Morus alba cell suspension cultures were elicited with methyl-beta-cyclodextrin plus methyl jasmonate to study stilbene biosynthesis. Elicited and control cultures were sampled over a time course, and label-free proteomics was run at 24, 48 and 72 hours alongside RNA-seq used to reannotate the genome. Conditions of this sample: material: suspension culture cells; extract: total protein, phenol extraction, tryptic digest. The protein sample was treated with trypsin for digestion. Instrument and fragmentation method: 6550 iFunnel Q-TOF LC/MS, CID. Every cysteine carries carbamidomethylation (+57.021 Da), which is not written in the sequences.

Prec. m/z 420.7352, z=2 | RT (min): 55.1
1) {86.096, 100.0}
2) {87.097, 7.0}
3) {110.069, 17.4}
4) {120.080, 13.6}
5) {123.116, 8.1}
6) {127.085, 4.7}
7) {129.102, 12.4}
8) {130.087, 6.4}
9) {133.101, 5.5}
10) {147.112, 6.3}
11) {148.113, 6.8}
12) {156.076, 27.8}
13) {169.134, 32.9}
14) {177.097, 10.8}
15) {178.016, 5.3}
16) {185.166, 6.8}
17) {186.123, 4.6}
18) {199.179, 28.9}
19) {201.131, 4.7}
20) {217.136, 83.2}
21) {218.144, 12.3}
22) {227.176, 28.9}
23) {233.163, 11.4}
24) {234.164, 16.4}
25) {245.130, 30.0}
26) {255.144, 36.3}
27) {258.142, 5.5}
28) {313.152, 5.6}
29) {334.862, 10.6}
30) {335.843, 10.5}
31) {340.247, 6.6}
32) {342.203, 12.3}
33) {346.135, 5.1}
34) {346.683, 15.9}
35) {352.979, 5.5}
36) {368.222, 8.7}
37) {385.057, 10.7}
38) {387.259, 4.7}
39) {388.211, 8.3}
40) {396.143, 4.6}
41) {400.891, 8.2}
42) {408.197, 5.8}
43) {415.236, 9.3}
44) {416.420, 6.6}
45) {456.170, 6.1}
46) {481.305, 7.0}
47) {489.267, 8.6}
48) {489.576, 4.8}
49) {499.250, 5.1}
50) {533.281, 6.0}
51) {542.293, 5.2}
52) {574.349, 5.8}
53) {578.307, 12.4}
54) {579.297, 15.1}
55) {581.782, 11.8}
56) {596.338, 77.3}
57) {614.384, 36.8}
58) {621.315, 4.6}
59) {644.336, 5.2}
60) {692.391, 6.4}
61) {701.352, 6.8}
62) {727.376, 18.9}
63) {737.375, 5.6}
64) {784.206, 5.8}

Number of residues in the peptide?
The peptide is 7 residues long.

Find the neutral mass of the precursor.
The value is 839.456 Da, the product of (m/z − 1.00728) and 2.

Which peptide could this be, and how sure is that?
LMDLIVH, probability 99%

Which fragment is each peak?
86.096 -> Imm-L/I | 217.136 -> a2 | 596.338 -> y5 | 255.144 -> y2 | 245.130 -> b2 | 199.179 -> internal-LI-CO | 227.176 -> internal-LI | 156.076 -> y1 | 727.376 -> y6 | 110.069 -> Imm-H | 342.203 -> internal-DLI | 368.222 -> y3 | 481.305 -> y4

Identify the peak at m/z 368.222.
It is y3 at m/z 368.222: the last 3 residues (IVH), charge 1+.

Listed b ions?
b2.

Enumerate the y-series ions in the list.
y1, y2, y3, y4, y5 and y6.

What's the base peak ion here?
m/z 86.096 is assigned as Imm-L/I, that is, the immonium ion of leucine or isoleucine.